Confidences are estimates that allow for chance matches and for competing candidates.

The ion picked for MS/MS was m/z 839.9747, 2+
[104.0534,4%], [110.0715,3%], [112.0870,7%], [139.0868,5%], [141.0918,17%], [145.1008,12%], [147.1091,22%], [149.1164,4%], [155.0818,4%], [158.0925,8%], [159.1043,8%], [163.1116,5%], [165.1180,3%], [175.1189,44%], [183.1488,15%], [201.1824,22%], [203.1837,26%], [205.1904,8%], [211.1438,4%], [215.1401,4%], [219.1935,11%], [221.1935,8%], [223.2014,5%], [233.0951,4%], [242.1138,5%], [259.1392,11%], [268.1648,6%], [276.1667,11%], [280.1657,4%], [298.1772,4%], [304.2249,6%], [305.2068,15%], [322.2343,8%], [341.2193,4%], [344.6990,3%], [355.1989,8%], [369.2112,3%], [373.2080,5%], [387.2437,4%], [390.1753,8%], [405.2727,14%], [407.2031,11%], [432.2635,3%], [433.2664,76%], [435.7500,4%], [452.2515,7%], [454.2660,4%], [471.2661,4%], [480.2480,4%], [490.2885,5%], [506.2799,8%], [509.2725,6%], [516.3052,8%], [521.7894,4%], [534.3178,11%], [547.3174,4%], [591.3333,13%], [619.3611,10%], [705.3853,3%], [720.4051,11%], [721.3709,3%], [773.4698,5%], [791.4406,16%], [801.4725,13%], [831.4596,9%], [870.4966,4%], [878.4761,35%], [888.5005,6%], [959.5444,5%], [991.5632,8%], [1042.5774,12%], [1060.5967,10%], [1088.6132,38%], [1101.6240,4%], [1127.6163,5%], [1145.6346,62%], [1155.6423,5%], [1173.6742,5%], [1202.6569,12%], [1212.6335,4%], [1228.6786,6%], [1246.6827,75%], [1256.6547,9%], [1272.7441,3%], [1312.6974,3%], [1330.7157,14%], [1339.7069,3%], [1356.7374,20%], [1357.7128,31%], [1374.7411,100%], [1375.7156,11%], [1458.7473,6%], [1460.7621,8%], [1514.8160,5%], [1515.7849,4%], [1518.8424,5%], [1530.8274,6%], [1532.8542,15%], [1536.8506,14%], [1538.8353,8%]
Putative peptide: (+304.21)-QTGPISATLVMTR
Posterior probability: 99%
Modifications: an iTRAQ 8-plex tag on the N-terminus | Elemental formula: C65[13C]7H127N20[15N]O22S | Precursor error: -2.5 ppm | Matched intensity: 53% | Bond coverage: 12 of 12 | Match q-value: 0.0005 | Measured neutral mass: 1677.935 Da | Order not shown by the fragments: none
Fragment assignments: 104.0534 imm M, 112.0870 imm R-NH3, 155.0818 internal-GP, 158.0925 y1-NH3, 175.1189 y1, 183.1488 internal-PI-CO, 211.1438 internal-PI, 215.1401 internal-TL, 233.0951 internal-MT, 259.1392 y2-NH3, 268.1648 internal-GPI, 276.1667 y2, 280.1657 internal-PIS-H2O, 298.1772 internal-PIS, 355.1989 internal-GPIS, 369.2112 internal-TGPI, 373.2080 internal-ISAT, 390.1753 y3-NH3, 405.2727 a1, 407.2031 y3, 433.2664 b1, 506.2799 y4, 516.3052 b2-H2O, 534.3178 b2, 591.3333 b3, 619.3611 y5, 720.4051 y6, 791.4406 y7, 801.4725 b5, 831.4596 p-NH3^2, 870.4966 b6-H2O, 878.4761 y8, 888.5005 b6, 959.5444 b7, 991.5632 y9, 1042.5774 b8-H2O, 1060.5967 b8, 1088.6132 y10, 1127.6163 y11-H2O, 1145.6346 y11, 1173.6742 b9, 1228.6786 y12-H2O, 1246.6827 y12, 1272.7441 b10

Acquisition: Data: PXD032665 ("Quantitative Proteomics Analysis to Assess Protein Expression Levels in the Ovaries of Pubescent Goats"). In terms of species, the sample is from Capra hircus. Experimental condition: strain: Anhui white goat; material: ovary; itraq mix: prepubertal and pubertal ovaries. The digestion used trypsin. Instrument: Q Exactive HF.